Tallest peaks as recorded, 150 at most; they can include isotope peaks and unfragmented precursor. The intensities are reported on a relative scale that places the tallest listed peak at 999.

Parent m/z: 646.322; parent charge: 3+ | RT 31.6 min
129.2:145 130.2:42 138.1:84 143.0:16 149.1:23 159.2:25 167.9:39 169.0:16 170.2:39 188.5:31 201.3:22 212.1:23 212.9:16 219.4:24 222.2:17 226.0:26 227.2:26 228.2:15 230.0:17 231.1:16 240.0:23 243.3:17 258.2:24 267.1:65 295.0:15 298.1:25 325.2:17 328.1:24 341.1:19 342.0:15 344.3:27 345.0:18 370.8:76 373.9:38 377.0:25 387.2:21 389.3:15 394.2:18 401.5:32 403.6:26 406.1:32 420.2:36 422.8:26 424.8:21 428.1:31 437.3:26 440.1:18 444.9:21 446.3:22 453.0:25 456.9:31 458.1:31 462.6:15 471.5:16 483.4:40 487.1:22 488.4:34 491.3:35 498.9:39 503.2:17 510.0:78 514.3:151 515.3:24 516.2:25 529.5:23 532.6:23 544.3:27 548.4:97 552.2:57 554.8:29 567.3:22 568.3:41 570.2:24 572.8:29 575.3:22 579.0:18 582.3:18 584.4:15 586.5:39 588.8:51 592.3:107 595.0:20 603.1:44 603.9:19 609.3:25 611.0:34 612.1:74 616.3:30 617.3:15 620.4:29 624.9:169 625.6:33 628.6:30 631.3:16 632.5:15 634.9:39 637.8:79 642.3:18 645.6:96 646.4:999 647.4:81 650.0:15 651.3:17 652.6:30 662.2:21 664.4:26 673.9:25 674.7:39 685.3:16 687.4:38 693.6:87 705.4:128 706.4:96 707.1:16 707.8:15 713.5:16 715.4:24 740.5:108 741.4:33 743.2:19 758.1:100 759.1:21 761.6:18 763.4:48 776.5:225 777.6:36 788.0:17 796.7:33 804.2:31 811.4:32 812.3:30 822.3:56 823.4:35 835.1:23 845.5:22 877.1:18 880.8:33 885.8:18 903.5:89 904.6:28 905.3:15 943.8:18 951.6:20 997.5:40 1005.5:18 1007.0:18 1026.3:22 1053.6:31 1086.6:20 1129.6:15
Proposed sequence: MYKEYPKGEAPEPLER 99%
Elemental formula: C87H133N21O27S
Intensity explained: 16%
Backbone bonds with an ion: 8 of 15
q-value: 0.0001
Order not fixed by the main ion series: P6-E9, P11-E12, P13-R16
Fragment matches: y4 at 514.3, y6 at 740.5, y13^2 at 758.1, y14^3 at 548.4, y15^2 at 903.5, y12^2 at 693.6, y6^2 at 370.8, y11^2 at 612.1, a2 at 267.1, b4 at 552.2, y6+i at 741.4, y7 at 811.4, y4+i at 515.3, b5 at 715.4, b2 at 295.0

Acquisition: The material is from Methylorubrum extorquens PA1. The sample: strain: PA1; material: bacterial cells; setting: in planta (Arabidopsis thaliana phyllosphere). Protease for the digest: trypsin. Spectra from Orbitrap Fusion, fragmentation method HCD. Fragments were measured at unit resolution, so match them within 0.5 m/z.